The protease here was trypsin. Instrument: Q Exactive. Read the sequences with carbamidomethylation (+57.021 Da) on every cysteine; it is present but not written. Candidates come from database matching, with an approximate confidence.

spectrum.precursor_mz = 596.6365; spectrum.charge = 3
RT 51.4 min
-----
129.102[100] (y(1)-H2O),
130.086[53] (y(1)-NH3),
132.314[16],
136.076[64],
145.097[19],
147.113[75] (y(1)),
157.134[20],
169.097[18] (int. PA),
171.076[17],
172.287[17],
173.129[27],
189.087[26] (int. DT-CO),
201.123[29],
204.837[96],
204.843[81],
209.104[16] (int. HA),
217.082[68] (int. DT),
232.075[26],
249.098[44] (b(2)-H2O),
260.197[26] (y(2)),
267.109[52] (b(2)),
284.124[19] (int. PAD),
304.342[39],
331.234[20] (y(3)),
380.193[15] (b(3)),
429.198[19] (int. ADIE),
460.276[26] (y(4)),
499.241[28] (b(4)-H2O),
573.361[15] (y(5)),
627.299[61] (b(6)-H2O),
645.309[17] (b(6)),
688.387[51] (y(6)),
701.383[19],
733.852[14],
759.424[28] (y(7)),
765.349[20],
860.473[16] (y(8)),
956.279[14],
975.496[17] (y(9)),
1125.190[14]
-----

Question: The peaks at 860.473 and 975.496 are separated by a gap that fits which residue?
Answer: The separation is 115.023, consistent with aspartate (D) at residue mass 115.027.

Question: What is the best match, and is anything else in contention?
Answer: {"EHLHAGPADTADIEALK": "99%"}